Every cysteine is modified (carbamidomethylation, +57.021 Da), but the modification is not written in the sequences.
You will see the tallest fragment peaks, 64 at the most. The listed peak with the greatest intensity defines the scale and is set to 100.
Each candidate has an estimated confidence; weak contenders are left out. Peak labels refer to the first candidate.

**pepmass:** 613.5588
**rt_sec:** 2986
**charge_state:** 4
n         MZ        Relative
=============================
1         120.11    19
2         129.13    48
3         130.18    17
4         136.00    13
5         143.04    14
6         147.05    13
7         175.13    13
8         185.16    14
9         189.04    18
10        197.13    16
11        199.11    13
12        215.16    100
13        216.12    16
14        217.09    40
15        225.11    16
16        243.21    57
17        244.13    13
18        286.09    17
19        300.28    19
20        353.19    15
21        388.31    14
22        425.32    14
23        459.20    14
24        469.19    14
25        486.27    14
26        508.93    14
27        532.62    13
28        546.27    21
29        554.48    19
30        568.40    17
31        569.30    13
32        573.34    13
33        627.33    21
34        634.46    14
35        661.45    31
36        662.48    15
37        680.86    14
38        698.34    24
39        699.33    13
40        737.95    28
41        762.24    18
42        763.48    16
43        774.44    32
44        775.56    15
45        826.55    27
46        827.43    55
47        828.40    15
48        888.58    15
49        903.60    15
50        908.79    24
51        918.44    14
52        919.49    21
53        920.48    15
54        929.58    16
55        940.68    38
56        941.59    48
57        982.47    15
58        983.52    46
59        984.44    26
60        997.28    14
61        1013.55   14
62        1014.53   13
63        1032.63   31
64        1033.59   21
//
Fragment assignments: 129.13 -> y1-H2O; 147.05 -> y1; 215.16 -> a2; 243.21 -> b2; 388.31 -> y3; 459.20 -> b4; 546.27 -> y5; 573.34 -> y10^2; 661.45 -> y6; 662.48 -> y6 isotope; 774.44 -> y7; 775.56 -> y7 isotope; 903.60 -> y8; 940.68 -> y16^2; 997.28 -> y17^2 or b17^2; 1032.63 -> y9; 1033.59 -> y9 isotope
Rank 1: LESEISEM(ox)KQDIEELDSALKK (99%)
Modifications: oxidation on M8
Molecular formula: C103H175N25O41S
Mass error: -1.5 ppm
Bonds covered: 11 of 20
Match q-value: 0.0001
Observed mass: 2450.206 Da

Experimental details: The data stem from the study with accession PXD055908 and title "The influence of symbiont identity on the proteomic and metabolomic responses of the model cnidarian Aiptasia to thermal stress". Organism: Exaiptasia diaphana. Sample details: material: host tissue fraction (symbionts removed). Protease used: trypsin. Instrument and fragmentation method: Orbitrap Fusion Lumos, HCD. Expect fragment mass errors of up to 0.5 m/z.